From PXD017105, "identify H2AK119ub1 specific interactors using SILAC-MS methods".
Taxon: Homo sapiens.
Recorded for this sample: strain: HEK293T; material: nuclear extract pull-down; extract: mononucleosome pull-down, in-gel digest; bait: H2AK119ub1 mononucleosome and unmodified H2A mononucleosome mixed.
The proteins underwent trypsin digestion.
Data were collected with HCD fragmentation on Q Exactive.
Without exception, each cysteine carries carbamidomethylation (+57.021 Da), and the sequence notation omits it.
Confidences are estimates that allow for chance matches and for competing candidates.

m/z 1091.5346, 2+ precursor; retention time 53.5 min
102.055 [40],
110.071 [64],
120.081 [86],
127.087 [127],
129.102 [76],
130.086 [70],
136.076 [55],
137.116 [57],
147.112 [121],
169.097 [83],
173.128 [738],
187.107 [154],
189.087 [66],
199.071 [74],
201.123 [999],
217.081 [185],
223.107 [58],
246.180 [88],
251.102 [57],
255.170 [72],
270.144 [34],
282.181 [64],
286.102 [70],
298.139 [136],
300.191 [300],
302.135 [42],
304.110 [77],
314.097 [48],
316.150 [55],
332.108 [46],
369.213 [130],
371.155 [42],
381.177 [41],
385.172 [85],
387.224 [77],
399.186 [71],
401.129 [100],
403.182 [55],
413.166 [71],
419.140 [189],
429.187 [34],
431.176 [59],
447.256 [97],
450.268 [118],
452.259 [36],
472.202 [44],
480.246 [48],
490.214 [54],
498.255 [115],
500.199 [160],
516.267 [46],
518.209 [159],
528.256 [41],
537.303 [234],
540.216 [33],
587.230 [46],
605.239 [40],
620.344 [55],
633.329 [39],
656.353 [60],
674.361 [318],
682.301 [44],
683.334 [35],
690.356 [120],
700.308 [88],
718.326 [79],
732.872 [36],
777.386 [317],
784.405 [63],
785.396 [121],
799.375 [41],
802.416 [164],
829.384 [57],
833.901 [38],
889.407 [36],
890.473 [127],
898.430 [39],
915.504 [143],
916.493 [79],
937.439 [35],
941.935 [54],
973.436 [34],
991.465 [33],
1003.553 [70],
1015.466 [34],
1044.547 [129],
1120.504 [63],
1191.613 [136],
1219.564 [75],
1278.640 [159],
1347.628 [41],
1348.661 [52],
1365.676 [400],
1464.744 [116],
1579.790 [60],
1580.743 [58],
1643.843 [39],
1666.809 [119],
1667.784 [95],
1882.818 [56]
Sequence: SIVSESDVSSFEIQHSGFVK - 0.99
Modified residues: none
Molecular formula: C96H148N24O34
Bond coverage: 17 of 19
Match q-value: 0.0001
Observed mass: 2181.055 Da
What each peak is: 102.06 = Imm-E | 110.07 = Imm-H | 120.08 = Imm-F | 129.10 = y1-H2O | 130.09 = y1-NH3 | 147.11 = y1 | 169.10 = internal VS-H2O | 173.13 = a2 | 187.11 = internal VS | 189.09 = internal SE-CO | 199.07 = internal SE-H2O | 201.12 = b2 | 217.08 = internal SE | 246.18 = y2 | 282.18 = b3-H2O | 298.14 = internal VSE-H2O | 300.19 = b3 | 302.14 = internal SDV | 314.10 = internal ESD-H2O | 316.15 = internal VSE | 332.11 = internal ESD | 369.21 = b4-H2O | 387.22 = b4 | 403.18 = internal VSES | 419.14 = internal SESD | 429.19 = internal HSGF | 431.18 = internal ESDV | 450.27 = y4 | 498.26 = b5-H2O | 516.27 = b5 | 537.30 = y5 | 656.35 = y6-H2O | 674.36 = y6 | 683.33 = y12^2 | 700.31 = b7-H2O | 718.33 = b7 | 732.87 = y13^2 | 784.41 = y7-H2O | 785.40 = y7-NH3 | 799.38 = b8-H2O | 802.42 = y7 | 833.90 = y15^2 | 889.41 = y16-H2O^2 | 898.43 = y16^2 | 915.50 = y8 | 941.94 = y17^2 | 973.44 = b10-H2O | 991.47 = b10 | 1044.55 = y9 | 1120.50 = b11-H2O | 1191.61 = y10 | 1278.64 = y11 | 1348.66 = y12-NH3 | 1365.68 = y12 | 1464.74 = y13 | 1579.79 = y14 | 1666.81 = y15